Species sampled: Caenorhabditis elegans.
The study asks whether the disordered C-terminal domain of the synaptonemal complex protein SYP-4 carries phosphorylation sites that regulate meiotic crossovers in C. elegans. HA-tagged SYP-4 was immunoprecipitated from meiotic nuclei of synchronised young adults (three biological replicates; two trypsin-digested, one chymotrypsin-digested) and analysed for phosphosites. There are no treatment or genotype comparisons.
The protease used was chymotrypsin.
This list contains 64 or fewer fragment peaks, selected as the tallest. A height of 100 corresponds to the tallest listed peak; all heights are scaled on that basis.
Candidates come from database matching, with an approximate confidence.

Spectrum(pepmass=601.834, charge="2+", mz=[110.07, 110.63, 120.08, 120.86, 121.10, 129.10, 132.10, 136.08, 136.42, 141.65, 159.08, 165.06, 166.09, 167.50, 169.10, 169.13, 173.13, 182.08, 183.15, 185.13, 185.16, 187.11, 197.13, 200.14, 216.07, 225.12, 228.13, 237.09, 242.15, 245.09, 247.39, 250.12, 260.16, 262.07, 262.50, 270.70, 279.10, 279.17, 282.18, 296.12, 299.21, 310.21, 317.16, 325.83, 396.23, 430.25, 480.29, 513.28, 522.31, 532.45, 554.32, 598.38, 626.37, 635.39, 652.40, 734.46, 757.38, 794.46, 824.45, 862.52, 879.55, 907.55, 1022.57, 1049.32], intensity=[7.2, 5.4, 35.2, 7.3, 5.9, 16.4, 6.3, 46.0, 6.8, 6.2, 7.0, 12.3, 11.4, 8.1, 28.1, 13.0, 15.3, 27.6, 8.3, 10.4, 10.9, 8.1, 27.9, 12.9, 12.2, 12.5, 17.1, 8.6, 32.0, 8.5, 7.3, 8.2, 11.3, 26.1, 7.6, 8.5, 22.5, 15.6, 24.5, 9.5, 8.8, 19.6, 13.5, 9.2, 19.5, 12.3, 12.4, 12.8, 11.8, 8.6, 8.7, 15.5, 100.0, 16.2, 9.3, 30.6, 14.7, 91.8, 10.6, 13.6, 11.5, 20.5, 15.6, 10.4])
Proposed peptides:
#1 KGMPVLPALNY [0.99]
Mods: none | Elemental formula: C56H91N13O14S | Monoisotopic mass: 1201.6529 Da | Bond coverage: 6 of 10 | From protein: Acidic leucine-rich nuclear phosphoprotein 32-related protein 2 (T19H12.2, O01615) | Position in protein: 54-64 | Taxon: Caenorhabditis elegans | Measured neutral mass: 1201.653 Da | Order not fixed by the main ion series: K1-M3, P4-V5, P7-A8
Fragment annotation: 136.08 -> imm Y; 169.10 -> b2-NH3; 182.08 -> y1; 279.10 -> y2-NH3; 282.18 -> int(LPA); 296.12 -> y2; 310.21 -> int(PVL); 317.16 -> b3; 396.23 -> int(PALN); 513.28 -> b5; 598.38 -> a6; 626.37 -> b6; 794.46 -> b8; 879.55 -> a9; 907.55 -> b9